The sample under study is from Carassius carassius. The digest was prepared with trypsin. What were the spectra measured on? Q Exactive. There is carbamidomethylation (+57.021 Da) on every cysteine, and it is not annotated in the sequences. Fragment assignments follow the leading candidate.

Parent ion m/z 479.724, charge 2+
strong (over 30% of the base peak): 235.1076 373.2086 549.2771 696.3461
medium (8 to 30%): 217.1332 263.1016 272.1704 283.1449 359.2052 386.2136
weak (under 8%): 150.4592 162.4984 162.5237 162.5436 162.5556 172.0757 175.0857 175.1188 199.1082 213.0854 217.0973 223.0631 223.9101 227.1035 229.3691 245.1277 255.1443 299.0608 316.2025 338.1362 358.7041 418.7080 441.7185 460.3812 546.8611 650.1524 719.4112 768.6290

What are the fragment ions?
y1 +R 175.1188; y2 +P 272.1704; y3 +N 386.2136; y4 +Y 549.2771; y5 +F 696.3461; b2 +DF 263.1016; y2-NH3 255.1443; a2 235.1076

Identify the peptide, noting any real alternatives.
  DFFYNPR	98%

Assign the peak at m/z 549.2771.
m/z 549.2771 is identified as y4, representing the last 4 residues (YNPR), charge 1+.

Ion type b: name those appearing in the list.
b2.

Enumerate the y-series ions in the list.
y1, y2, y3, y4 and y5.

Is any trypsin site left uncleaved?
None.